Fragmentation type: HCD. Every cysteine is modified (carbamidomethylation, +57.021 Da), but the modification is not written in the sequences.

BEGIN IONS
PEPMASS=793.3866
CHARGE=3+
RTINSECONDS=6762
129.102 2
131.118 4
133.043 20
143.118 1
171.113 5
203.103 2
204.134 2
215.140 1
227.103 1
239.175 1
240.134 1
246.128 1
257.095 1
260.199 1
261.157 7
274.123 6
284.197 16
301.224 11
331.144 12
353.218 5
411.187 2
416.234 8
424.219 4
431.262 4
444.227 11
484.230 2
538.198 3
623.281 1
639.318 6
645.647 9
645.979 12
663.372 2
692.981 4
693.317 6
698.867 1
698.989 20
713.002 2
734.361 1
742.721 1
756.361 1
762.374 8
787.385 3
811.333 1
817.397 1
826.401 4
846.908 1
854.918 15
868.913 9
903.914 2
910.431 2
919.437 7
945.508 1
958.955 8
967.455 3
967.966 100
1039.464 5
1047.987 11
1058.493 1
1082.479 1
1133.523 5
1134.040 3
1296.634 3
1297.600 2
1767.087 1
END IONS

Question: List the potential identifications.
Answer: LGLCPEGQGATLVDRGDNTYGGK, 99%

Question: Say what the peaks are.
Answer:
- 204.134: y2
- 261.157: y3
- 424.219: y4
- 639.318: y6
- 967.455: y9
- 484.230: y9++
- 1082.479: y10
- 762.374: y15++
- 826.401: y16++
- 854.918: y17++
- 919.437: y18++
- 967.966: y19++
- 1047.987: y20++
- 698.989: y20+++
- 171.113: b2
- 284.197: b3
- 444.227: b4
- 129.102: y1-H2O
- 817.397: y16-H2O++
- 910.431: y18-H2O++
- 958.955: y19-H2O++
- 1039.464: y20-NH3++
- 143.118: a2
- 416.234: a4
- 787.385: parent-H2O+++
- 215.140: internal TL
- 227.103: internal PE
- 246.128: internal LC-CO
- 274.123: internal LC
- 331.144: internal GLC
- 133.043: C(cam) immonium